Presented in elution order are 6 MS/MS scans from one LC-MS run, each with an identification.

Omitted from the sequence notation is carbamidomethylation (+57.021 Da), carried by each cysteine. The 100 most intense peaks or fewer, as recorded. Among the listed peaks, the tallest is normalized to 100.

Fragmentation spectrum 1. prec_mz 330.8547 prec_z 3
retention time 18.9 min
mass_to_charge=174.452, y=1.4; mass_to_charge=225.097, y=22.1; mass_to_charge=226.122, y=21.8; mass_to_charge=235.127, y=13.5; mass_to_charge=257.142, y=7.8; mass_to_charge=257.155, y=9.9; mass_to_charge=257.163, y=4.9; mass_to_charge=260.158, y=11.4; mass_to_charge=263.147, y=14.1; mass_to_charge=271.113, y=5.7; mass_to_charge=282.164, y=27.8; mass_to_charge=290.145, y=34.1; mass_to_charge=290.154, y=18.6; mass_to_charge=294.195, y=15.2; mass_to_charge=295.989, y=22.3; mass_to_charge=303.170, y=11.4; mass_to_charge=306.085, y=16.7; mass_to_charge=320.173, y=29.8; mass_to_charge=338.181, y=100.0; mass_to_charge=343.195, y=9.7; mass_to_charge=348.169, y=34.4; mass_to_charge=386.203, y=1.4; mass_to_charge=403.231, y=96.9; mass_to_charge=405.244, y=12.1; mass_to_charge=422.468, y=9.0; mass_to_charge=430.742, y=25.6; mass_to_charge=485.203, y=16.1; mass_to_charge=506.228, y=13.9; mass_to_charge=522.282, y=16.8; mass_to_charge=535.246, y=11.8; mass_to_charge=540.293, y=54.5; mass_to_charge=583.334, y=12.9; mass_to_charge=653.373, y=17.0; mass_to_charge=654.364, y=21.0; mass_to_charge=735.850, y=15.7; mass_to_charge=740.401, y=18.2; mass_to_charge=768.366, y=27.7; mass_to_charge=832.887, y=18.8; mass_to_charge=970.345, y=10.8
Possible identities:
1) LHSIHLDR [0.98]
Mods: none; Intensity explained: 47%; Bond coverage: 5 of 7
Assigned peaks:
- y2, 290.145
- y3, 403.231
- y4, 540.293
- y5, 653.373
- y6, 740.401
- b3, 338.181
- y3-NH3, 386.203
- y4-H2O, 522.282
- b3-H2O, 320.173
- int. HS, 225.097

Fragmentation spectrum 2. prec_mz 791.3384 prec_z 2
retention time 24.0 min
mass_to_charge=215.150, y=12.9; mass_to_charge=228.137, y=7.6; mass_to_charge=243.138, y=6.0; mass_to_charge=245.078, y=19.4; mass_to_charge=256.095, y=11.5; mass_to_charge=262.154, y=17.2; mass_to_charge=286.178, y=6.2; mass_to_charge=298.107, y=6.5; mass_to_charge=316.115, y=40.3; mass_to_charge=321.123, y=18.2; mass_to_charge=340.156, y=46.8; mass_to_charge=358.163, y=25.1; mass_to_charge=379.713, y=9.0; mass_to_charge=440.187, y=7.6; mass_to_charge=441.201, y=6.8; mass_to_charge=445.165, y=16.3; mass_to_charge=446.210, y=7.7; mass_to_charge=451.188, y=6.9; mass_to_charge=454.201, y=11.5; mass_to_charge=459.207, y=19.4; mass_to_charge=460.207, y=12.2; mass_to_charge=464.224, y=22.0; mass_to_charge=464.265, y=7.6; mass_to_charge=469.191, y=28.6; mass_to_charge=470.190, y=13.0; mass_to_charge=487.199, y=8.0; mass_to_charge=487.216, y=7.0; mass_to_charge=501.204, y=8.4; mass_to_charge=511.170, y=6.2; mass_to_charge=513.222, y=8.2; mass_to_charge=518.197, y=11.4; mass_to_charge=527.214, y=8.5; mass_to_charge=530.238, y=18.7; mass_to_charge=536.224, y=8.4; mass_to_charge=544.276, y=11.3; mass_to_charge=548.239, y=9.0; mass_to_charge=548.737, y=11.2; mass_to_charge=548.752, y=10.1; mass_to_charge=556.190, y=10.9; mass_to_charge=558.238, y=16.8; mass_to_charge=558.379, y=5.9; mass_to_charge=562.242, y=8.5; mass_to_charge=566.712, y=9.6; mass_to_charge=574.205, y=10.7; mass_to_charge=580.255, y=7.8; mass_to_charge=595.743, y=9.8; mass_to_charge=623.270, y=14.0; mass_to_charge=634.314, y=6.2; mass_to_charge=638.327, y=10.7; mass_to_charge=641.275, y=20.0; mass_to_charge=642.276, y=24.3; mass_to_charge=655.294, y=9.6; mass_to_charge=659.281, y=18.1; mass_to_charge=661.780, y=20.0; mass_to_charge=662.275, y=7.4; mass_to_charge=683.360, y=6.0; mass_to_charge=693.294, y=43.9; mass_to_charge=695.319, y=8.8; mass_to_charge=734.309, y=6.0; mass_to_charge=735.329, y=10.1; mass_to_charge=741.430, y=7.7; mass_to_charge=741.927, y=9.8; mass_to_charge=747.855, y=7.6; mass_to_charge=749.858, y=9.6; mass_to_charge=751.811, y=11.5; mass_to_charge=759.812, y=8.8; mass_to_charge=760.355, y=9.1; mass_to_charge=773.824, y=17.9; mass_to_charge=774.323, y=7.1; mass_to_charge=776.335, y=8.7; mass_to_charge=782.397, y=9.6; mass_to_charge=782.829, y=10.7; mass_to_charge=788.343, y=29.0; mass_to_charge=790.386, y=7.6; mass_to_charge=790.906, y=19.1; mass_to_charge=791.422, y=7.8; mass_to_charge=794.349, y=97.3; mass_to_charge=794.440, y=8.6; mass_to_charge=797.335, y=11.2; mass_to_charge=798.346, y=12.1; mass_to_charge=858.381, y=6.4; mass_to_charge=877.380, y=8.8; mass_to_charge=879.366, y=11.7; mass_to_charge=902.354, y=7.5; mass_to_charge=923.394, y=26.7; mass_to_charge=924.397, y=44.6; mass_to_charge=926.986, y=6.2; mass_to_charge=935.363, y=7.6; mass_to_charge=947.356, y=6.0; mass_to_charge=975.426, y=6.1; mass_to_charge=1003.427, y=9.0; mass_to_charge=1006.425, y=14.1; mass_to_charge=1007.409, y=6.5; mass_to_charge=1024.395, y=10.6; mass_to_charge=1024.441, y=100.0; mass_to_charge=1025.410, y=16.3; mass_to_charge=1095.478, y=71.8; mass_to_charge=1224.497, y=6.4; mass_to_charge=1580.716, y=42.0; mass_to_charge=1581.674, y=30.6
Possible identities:
1) ELDEATETNDAMSR [0.99]
Mods: none; Intensity explained: 52%; Bond coverage: 10 of 13
Assigned peaks:
- y2, 262.154
- y4, 464.224
- y6, 693.294
- y7, 794.349
- y8, 923.394
- y9, 1024.441
- y10, 1095.478
- y10^2, 548.239
- y11, 1224.497
- b2, 243.138
- b3, 358.163
- b4, 487.199
- b5, 558.238
- b6, 659.281
- b7, 788.343
- b9, 1003.427
- y4-H2O, 446.210
- y5-NH3, 562.242
- y7-H2O, 776.335
- y9-H2O, 1006.425
- y9-NH3, 1007.409
- b3-H2O, 340.156
- b4-H2O, 469.191
- b6-H2O, 641.275
- a4, 459.207
- a9, 975.426
- parent-NH3^2, 782.829
- parent, 1581.674
- int. DE, 245.078
- int. DEA-H2O, 298.107
- int. DEA, 316.115
- a4 isotope, 460.207
- y10^2 isotope, 548.737

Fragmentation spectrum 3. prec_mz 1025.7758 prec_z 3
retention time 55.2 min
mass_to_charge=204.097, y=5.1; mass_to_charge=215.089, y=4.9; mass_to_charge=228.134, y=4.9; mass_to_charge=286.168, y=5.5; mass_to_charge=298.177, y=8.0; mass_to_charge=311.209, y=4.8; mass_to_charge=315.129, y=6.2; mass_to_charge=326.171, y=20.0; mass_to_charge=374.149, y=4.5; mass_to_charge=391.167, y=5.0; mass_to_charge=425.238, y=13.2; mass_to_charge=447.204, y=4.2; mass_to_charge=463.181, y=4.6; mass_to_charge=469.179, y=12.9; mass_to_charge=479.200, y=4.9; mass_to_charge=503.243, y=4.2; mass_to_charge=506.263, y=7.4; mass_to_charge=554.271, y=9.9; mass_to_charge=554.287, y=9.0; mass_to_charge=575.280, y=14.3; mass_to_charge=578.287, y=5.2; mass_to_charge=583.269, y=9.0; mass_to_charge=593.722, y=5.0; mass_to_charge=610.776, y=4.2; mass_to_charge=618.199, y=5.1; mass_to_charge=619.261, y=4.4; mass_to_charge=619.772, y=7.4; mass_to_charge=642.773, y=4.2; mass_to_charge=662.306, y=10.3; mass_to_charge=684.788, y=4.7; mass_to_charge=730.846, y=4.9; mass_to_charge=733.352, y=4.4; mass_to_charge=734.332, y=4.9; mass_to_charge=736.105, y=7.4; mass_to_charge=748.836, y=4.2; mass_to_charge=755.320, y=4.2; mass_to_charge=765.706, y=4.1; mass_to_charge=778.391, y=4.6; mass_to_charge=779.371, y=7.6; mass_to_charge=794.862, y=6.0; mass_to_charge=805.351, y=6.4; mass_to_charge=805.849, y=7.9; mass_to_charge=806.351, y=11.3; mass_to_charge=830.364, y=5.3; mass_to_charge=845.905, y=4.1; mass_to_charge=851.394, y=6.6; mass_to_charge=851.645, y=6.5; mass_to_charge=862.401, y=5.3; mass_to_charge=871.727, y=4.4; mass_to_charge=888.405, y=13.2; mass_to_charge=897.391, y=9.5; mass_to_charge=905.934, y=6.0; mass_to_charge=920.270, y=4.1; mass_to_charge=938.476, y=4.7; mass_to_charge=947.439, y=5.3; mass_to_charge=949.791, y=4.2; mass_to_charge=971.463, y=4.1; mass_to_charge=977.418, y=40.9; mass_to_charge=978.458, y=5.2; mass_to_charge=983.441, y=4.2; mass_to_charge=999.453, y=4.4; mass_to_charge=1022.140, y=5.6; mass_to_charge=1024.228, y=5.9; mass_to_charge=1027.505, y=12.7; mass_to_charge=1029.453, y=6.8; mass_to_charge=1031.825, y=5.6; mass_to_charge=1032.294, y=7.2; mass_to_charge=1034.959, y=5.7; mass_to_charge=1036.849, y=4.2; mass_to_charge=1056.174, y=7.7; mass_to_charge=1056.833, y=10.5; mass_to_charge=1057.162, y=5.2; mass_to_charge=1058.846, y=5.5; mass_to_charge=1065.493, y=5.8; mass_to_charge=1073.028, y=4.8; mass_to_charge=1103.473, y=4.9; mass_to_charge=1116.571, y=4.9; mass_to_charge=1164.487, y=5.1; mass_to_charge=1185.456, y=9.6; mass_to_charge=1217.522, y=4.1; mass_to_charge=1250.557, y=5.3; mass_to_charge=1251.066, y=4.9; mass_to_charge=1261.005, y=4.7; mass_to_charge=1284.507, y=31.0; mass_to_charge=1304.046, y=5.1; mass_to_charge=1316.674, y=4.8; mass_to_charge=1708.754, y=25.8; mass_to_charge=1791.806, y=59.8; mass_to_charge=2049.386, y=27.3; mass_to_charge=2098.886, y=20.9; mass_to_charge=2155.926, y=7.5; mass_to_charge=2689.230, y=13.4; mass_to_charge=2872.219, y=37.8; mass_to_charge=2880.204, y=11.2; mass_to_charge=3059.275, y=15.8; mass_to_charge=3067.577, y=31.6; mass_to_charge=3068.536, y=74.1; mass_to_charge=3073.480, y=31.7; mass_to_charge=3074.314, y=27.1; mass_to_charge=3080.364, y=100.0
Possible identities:
1) APVAGGEEDDDEVPDLVENFDEASKNEAN [0.90]
Mods: none; Intensity explained: 29%; Bond coverage: 10 of 28
Assigned peaks:
- y2, 204.097
- y5, 575.280
- y6, 662.306
- y7, 733.352
- y8, 862.401
- y9, 977.418
- y11^2, 619.772
- y16, 1791.806
- b12, 1185.456
- b13, 1284.507
- b17, 1708.754
- b20, 2098.886
- b27, 2872.219
- y3-H2O, 315.129
- int. VAG, 228.134
- int. EVP, 326.171
- int. VPDL, 425.238
- int. FDEA, 463.181

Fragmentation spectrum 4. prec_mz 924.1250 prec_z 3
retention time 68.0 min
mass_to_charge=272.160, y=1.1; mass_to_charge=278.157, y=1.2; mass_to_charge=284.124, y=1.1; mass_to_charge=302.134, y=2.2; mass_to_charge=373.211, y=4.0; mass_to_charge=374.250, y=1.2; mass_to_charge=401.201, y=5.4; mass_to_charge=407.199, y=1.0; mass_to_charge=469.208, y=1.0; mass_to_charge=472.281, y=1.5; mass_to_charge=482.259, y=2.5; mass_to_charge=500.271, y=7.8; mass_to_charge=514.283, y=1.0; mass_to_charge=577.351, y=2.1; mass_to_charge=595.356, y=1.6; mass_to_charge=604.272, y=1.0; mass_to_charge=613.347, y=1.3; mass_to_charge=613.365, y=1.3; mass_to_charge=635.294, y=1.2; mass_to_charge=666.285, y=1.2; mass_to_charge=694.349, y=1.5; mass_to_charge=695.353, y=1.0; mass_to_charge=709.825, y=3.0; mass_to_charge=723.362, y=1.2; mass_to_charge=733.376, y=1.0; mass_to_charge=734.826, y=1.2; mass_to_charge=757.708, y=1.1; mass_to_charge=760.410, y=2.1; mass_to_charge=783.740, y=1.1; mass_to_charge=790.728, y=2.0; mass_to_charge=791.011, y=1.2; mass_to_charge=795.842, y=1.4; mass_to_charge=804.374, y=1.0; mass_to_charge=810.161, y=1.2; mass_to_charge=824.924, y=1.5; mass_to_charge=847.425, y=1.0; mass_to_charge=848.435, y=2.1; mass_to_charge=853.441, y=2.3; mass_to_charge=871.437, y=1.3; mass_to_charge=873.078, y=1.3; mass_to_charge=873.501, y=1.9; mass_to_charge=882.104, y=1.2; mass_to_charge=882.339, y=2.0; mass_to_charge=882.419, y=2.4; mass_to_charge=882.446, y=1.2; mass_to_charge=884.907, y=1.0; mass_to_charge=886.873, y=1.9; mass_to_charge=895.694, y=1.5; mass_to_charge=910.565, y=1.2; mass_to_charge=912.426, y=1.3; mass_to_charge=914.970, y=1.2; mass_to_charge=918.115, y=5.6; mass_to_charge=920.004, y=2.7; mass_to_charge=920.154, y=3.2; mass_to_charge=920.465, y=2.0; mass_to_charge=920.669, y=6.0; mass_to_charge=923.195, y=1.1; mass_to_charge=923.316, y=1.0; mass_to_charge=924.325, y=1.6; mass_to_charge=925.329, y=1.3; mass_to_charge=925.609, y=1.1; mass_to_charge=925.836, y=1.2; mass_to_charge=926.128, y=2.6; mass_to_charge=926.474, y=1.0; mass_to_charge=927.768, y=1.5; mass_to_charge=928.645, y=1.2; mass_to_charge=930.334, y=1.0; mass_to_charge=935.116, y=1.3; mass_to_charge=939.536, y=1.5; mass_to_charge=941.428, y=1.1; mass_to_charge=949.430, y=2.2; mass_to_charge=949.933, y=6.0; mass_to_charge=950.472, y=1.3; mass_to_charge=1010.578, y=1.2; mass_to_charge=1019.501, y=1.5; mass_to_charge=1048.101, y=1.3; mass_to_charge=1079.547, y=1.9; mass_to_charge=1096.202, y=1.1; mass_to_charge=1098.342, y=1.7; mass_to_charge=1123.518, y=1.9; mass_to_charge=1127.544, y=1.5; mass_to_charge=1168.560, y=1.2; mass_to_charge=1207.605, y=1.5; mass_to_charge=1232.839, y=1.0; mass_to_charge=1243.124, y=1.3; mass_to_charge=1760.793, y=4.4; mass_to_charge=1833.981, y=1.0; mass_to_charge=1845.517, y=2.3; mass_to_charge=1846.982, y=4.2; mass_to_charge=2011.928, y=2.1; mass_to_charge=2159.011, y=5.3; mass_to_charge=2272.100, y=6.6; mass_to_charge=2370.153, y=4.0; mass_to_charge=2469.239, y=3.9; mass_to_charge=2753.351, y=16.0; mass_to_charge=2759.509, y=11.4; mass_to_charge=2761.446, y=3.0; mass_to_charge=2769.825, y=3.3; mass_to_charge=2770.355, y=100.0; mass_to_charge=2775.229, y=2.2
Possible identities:
1) ETAVVIFLHGLGDTGHGWADAM(+15.99)TSIR [0.90]
Mods: oxidation on M22; Intensity explained: 49%; Bond coverage: 12 of 25
Assigned peaks:
- y6, 694.349
- y10, 1123.518
- y13^2, 709.825
- y15^2, 795.842
- y17, 1760.793
- y18^2, 949.430
- y22, 2370.153
- y23, 2469.239
- y24^3, 847.425
- b3, 302.134
- b4, 401.201
- b5, 500.271
- b6, 613.347
- b7, 760.410
- b8, 873.501
- b9, 1010.578
- y21-NH3^2, 1127.544
- b3-H2O, 284.124
- b5-H2O, 482.259
- parent-H2O^3, 918.115
- parent, 2770.355
- y6 isotope, 695.353

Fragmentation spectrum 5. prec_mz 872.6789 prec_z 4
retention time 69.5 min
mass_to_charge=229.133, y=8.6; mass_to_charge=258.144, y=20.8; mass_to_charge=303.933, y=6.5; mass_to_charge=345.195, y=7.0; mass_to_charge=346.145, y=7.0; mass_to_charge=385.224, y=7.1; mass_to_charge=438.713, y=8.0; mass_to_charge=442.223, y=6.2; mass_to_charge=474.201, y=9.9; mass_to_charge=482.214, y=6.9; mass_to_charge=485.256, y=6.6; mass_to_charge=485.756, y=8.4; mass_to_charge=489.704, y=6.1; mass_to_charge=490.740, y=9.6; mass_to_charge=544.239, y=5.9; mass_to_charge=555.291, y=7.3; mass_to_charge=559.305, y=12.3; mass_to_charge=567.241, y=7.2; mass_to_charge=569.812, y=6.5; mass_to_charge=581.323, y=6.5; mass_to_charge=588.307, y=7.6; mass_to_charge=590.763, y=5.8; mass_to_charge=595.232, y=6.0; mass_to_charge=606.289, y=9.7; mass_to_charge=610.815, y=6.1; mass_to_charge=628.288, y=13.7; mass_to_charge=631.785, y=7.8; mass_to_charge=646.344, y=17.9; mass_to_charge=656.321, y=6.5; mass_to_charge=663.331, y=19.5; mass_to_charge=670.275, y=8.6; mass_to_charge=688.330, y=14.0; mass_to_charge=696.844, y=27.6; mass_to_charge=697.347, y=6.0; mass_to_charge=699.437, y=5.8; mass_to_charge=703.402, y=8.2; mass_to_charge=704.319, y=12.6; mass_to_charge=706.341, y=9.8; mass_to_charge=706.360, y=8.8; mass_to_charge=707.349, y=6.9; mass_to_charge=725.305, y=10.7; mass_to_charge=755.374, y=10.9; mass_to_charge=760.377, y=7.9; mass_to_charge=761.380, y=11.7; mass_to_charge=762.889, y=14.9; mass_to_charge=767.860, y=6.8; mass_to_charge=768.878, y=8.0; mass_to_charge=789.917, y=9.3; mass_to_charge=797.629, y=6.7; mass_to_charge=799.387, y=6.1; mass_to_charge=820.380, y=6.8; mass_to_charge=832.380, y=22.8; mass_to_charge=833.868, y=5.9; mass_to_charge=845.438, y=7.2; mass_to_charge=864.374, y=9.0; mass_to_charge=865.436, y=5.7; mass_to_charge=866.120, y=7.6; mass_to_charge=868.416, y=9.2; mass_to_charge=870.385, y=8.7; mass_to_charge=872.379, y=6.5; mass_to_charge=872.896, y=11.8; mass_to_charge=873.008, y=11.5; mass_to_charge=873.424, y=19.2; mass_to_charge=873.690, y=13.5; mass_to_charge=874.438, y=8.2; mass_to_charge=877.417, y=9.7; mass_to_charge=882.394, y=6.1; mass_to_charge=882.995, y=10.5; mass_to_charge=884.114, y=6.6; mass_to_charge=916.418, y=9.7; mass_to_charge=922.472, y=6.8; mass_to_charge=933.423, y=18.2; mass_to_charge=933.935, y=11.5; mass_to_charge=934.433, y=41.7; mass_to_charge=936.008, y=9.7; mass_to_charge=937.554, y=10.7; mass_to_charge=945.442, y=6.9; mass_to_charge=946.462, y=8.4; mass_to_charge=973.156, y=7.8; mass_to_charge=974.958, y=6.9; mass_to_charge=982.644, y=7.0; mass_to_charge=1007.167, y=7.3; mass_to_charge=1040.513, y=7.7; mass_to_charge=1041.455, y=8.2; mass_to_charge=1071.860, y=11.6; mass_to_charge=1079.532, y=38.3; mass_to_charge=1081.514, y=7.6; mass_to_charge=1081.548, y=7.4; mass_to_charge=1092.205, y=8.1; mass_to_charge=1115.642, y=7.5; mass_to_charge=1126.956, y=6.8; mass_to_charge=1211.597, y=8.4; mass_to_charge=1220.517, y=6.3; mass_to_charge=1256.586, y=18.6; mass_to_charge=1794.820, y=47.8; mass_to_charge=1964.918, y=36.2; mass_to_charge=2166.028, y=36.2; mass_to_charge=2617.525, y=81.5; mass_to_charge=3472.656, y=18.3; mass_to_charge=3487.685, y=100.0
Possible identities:
1) DVMQNHLLQMLSLVAMEKPASTSSDDVRDEK [0.90]
Mods: none; Intensity explained: 38%; Bond coverage: 14 of 30
Assigned peaks:
- y5, 646.344
- y6, 761.380
- y7^2, 438.713
- y8^2, 482.214
- y14^2, 767.860
- y15^2, 832.380
- y16, 1794.820
- y17^2, 933.423
- y18, 1964.918
- y24^3, 884.114
- b3, 346.145
- b4, 474.201
- b6, 725.305
- b9, 1079.532
- y2-H2O, 258.144
- y8-H2O, 945.442
- y11-H2O, 1220.517
- b7-H2O, 820.380
- b8-NH3, 934.433
- b12-H2O^2, 696.844
- b19-NH3^2, 1081.548
- parent-NH3^4, 868.416
- parent, 3487.685
- b12-H2O^2 isotope, 697.347

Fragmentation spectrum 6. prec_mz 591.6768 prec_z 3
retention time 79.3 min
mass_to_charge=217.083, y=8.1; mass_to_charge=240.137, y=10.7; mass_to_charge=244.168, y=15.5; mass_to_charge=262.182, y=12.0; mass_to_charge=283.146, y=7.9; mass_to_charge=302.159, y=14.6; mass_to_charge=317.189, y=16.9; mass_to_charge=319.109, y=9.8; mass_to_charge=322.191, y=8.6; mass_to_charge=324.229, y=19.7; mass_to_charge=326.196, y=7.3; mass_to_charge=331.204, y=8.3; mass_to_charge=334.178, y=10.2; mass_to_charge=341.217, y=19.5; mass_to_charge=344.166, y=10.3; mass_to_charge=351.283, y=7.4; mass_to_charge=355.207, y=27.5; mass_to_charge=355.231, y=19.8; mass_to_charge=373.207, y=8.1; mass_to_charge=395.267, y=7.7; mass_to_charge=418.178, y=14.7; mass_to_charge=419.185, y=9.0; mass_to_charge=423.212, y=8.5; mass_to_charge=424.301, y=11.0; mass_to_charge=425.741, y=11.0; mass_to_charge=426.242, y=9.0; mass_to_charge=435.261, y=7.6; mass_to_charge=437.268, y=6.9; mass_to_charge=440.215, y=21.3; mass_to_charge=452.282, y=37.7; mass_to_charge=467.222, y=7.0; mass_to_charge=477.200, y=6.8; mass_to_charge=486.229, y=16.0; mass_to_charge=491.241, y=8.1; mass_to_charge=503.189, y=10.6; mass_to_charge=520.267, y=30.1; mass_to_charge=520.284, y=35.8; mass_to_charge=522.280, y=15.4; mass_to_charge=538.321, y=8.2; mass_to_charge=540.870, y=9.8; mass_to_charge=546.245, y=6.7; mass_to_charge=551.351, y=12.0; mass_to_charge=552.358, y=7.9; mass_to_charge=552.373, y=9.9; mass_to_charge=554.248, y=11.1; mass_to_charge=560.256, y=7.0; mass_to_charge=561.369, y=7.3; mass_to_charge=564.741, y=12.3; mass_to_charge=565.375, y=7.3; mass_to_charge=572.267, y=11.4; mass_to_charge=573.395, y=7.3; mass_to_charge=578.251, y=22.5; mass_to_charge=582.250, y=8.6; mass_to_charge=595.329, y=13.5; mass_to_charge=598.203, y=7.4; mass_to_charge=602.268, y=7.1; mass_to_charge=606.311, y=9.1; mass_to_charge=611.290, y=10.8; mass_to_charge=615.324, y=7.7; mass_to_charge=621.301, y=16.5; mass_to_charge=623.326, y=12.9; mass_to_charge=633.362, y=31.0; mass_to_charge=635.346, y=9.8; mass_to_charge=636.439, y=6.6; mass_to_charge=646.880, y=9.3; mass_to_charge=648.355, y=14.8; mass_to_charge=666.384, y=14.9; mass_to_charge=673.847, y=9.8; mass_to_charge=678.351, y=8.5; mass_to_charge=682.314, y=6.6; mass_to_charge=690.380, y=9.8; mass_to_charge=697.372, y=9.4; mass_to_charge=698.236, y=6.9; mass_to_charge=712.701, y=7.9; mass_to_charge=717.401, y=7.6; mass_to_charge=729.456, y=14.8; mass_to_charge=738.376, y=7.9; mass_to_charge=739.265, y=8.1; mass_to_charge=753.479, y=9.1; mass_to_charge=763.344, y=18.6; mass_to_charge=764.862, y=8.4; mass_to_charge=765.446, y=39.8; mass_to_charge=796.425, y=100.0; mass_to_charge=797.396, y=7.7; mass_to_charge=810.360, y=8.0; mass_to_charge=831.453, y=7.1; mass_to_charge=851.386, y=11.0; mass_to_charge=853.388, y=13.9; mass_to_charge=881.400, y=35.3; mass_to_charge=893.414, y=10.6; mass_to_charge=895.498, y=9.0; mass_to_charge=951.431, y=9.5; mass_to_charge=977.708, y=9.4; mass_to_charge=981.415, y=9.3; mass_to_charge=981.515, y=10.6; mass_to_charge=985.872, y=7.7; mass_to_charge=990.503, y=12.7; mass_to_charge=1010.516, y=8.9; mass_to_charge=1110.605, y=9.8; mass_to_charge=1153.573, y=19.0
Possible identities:
1) LVPLLQVDVYIFEPK [0.99]
Mods: none; Intensity explained: 17%; Bond coverage: 7 of 14
Assigned peaks:
- y2, 244.168
- y3, 373.207
- y4, 520.284
- y5, 633.362
- y5^2, 317.189
- y6, 796.425
- y7, 895.498
- y8, 1010.516

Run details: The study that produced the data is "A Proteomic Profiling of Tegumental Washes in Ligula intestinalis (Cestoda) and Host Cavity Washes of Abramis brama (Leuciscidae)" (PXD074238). The study characterises the host–parasite interface between Ligula intestinalis plerocercoids and their fish host, the common bream. Proteomes of tegumental washes from the parasite surface and of body cavity washes from infected and uninfected bream were compared, with each sample run in duplicate. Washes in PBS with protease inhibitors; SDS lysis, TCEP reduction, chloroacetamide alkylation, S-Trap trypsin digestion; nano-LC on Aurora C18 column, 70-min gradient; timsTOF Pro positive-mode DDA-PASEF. Sample details: extract: PBS wash with protease inhibitors. The sample was digested using trypsin. Data were collected on timsTOF Pro.